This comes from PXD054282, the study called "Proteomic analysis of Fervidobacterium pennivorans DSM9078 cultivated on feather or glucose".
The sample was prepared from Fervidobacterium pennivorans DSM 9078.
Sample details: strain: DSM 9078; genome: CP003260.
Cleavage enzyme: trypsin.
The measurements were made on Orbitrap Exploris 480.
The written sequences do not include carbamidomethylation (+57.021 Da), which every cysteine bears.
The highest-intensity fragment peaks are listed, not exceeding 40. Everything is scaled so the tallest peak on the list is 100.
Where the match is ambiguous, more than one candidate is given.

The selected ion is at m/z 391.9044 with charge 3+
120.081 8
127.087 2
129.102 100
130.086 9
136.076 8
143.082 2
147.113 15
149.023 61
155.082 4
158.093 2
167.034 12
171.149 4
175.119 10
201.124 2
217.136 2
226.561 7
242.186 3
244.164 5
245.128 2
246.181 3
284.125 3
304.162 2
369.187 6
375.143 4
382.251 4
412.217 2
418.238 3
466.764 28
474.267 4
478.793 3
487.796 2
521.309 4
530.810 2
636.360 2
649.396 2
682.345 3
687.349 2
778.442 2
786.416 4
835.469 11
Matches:
1) LKPGEKFQVK (prob. 99%)
PTMs: none | Theoretical neutral mass: 1172.6917 Da | Error: -0.3 ppm | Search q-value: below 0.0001 | Measured neutral mass: 1172.691 Da | Stretches of unproven order: F7-Q8
Identified fragments: y1-H2O = 129.102, y8^2 = 466.764, y1 = 147.113, y7 = 835.469, y1-NH3 = 130.086, immonium F = 120.081, y4 = 521.309, internal PGE = 284.125, y2 = 246.181, y7^2 = 418.238, b2 = 242.186, y9^2 = 530.810, y5 = 649.396, internal KPGE = 412.217, y6 = 778.442, internal PGEKFQ = 687.349